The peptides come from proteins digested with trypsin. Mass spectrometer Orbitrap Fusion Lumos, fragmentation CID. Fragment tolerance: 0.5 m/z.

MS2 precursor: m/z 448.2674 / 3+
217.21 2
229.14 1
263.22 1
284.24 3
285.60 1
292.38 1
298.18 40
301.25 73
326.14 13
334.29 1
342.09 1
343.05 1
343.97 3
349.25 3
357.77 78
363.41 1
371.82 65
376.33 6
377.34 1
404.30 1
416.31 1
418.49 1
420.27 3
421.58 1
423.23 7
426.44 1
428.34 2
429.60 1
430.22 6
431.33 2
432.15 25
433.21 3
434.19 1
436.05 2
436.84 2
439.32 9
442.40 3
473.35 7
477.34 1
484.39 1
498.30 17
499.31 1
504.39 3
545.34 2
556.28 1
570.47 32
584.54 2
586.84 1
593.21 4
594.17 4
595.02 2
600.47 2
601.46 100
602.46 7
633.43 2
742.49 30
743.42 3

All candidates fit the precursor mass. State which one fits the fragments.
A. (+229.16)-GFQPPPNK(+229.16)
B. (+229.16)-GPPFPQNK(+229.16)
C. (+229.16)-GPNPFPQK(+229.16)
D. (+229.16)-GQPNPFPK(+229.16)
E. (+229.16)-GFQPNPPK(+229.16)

The answer is (+229.16)-GPNPFPQK(+229.16), option C. In terms of matched b and y ions, the counts are 3 for A, 3 for B, 8 for C, 3 for D and 6 for E.

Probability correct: 0.98
Ion assignments: b4++ 298.18, y3++ 301.25, b5++ 371.82, y1+ 376.33, y1+ M+1 377.34, b6++ 420.27, y5++ 423.23, b3+ 498.30, b3+ M+1 499.31, y2+ 504.39, y3+ 601.46, y3+ M+1 602.46, b5+ 742.49, b5+ M+1 743.42